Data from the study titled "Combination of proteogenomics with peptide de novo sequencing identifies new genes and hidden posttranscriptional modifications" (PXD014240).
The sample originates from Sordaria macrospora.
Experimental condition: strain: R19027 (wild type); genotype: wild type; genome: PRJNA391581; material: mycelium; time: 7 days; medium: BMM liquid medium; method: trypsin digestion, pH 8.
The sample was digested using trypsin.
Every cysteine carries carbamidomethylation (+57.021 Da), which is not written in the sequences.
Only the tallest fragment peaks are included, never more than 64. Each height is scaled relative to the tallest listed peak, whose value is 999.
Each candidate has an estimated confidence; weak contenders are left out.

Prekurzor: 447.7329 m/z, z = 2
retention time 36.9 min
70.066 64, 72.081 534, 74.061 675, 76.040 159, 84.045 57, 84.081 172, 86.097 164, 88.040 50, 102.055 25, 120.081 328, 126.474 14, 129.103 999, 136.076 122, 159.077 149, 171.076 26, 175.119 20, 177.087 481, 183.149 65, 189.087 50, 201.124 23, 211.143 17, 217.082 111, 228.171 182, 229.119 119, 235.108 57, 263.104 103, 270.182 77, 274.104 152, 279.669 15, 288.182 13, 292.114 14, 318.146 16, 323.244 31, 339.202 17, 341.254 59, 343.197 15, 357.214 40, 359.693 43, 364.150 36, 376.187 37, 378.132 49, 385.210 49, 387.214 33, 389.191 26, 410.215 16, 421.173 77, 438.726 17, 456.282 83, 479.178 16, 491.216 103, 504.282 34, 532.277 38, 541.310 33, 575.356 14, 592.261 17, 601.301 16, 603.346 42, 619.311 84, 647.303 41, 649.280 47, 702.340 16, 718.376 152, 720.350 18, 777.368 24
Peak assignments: y1 +G = 76.040; y2 +T = 177.087; y3 +D = 292.114; b2 +VK = 228.171; b3 +L = 341.254; b4 +D = 456.282; b5 +F = 603.346; b6 +D = 718.376; b6(2+) = 359.693; b7(2+) +T = 410.215; y2-18 = 159.077; y3-18 = 274.104; y4-18 = 421.173; y6-18 = 649.280; y7-18(2+) = 389.191; b2-17 = 211.143; b3-18 = 323.244; a5 = 575.356; precursor-18(2+) = 438.726; int(DT-28) = 189.087; int(LD-28) = 201.124; int(DT) = 217.082; int(LD) = 229.119; int(DF-28) = 235.108; int(DF) = 263.104; int(KLD) = 357.214; int(FDT) = 364.150; int(LDF) = 376.187; int(DFD) = 378.132; int(DFDT) = 479.178; int(LDFD) = 491.216; int(KLDF) = 504.282; V immonium = 72.081; T immonium = 74.061; K-17 immonium = 84.081; L/I immonium = 86.097; D immonium = 88.040; F immonium = 120.081
Suggested sequence: VKLDFDTG [99%]
Chemical formula: C40H63N9O14
Calculated monoisotopic mass: 893.4494 Da
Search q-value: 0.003
Organism: Sordaria macrospora
Precursor neutral mass: 893.451 Da
Cleavage: one end was not made by the enzyme